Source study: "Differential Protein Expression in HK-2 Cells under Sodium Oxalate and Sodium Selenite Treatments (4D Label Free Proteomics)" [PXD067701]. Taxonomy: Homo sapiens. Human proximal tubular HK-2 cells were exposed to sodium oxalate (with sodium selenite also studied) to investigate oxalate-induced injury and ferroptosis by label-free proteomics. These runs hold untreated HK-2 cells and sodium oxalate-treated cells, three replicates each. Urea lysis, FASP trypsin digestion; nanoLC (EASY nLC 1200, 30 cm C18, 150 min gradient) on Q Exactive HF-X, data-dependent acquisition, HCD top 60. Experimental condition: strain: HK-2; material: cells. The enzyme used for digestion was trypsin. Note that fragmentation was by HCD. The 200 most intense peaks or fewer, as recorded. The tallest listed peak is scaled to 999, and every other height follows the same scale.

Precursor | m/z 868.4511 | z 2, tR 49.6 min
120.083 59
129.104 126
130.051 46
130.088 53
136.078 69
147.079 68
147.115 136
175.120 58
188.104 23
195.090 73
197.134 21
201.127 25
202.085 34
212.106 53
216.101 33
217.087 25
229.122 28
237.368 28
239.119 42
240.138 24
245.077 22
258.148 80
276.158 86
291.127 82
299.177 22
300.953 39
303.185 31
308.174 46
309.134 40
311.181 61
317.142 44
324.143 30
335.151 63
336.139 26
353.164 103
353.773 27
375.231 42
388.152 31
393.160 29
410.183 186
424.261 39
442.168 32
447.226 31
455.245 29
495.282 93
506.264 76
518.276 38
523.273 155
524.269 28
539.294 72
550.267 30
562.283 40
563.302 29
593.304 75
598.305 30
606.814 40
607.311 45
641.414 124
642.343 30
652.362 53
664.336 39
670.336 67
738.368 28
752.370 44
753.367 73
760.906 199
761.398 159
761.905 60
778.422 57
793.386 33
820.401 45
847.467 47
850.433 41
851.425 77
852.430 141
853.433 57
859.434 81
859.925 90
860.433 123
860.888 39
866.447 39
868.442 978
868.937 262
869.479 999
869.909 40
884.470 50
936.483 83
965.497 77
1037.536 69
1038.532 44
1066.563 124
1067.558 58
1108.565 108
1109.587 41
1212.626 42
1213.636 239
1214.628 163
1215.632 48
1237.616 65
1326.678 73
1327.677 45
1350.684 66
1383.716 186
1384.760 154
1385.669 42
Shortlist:
#1 NTHGIFTISTASMVEK | 0.99
Precursor mass error: +15.3 ppm
Intensity explained: 51%
Cleavages seen: 13 of 15
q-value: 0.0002
Source protein: Heat shock protein 105 kDa (HSPH1, Q92598)
Residues: 485-500
Termini: one end was not made by the enzyme
Residues whose order the peaks leave open: N1-T2, S9-T10
Fragment matches:
m/z 868.442: precursor++
m/z 868.937: precursor++ 13C
m/z 1213.636: y11+
m/z 760.906: y14++
m/z 1383.716: y13+
m/z 410.183: b4+
m/z 523.273: b5+
m/z 852.430: y8+
m/z 147.115: y1+
m/z 129.104: y1-H2O+
m/z 1066.563: y10+
m/z 353.164: b3+
m/z 276.158: y2+
m/z 859.434: precursor-H2O++
m/z 258.148: y2-H2O+
m/z 965.497: y9+
m/z 506.264: y4+
m/z 593.304: y5+
m/z 1326.678: y12+
m/z 753.367: b7-H2O+
m/z 670.336: b6+
m/z 335.151: b3-H2O+
m/z 120.083: imm F
m/z 1067.558: y10+ 13C
m/z 853.433: y8+ 13C
m/z 130.088: y1-NH3+
m/z 884.470: b8+
m/z 308.174: int(HGI)
m/z 1327.677: y12+ 13C
m/z 607.311: y11++
m/z 752.370: y14-NH3++
m/z 1212.626: b12-H2O+
m/z 375.231: y3+
m/z 606.814: b12-H2O++
m/z 866.447: b8-H2O+
m/z 664.336: y6+
m/z 216.101: b2+
m/z 642.343: a6+
m/z 598.305: y11-H2O++
m/z 563.302: b11-H2O++
m/z 455.245: int(HGIF)
m/z 393.160: b4-NH3+
m/z 336.139: b3-NH3+
m/z 188.104: a2+